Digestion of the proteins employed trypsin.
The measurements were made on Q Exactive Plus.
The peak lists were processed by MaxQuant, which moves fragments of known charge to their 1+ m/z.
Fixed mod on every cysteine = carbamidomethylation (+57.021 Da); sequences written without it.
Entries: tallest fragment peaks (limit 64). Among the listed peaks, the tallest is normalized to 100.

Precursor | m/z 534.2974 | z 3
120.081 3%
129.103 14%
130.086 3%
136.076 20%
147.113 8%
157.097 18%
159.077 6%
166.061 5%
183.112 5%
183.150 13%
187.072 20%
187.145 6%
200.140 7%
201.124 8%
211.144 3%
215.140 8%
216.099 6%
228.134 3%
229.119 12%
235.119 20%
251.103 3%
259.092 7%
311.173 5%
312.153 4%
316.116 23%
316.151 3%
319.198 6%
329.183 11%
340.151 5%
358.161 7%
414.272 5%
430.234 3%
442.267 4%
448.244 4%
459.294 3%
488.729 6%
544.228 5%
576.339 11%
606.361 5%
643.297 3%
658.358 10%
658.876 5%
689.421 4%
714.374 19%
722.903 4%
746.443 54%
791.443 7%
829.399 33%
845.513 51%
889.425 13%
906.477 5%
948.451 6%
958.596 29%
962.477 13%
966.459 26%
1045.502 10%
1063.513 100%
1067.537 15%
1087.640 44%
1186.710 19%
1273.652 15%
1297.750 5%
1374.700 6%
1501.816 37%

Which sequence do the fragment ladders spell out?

In neutral form, the 3+ precursor at m/z 534.2974 has a mass of 1599.870 Da.

y series from the C-terminal end, starting value H2O + H+ (19.018):
y1 147.113: +128.095 = K
y3 319.198: +172.085 = a gap consistent with A + T
y4 448.244: +129.046 = E
y5 576.339: +128.095 = K
y6 689.421: +113.082 = L/I
y7 746.443: +57.022 = G
y8 845.513: +99.070 = V
y9 958.596: +113.083 = L/I
y10 1087.640: +129.044 = E
y11 1186.710: +99.070 = V
y(n) 1501.816: +315.106 = a gap consistent with E + W
Difference between MH+ and the last y ion: 99.06 = V

b series from the N-terminal end, starting value H+ (1.007):
b(n) 157.097: +156.090 = a gap consistent with R, or G + V
b(n) 643.297: +486.200 = a stretch that the mass alone does not identify

Between the cleavages of b 157.097 and y 1501.816, by the precursor mass: 57.03 = G
Between the cleavages of b 157.097 and y 1186.710, by the precursor mass: 258.08 = maybe E + E

That gives VG(258.08 Da)VELVGLKE(172.085 Da)K; these steps do not settle the rest. L is written for L/I.

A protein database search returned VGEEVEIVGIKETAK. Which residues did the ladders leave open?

EE accounts for the 258.08 gap (calc. 258.085).
TA accounts for the 172.085 gap (calc. 172.085).
Peptide mass: 1599.872 Da (calculated).

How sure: 99%
Ion assignments: {"a2": 129.10, "y1-NH3": 130.09, "y1": 147.11, "b2": 157.10, "int GE-CO": 159.08, "int GE": 187.07, "y2-H2O": 200.14, "y2-NH3": 201.12, "int EV": 229.12, "int EE": 259.09, "int GEE": 316.12, "y3": 319.20, "int EEV-H2O": 340.15, "int EEV": 358.16, "y4-H2O": 430.23, "y4": 448.24, "y5": 576.34, "b6": 643.30, "y6": 689.42, "y13^2": 722.90, "y7": 746.44, "y8": 845.51, "y9": 958.60, "y10": 1087.64, "y11": 1186.71, "y12-H2O": 1297.75, "y14": 1501.82}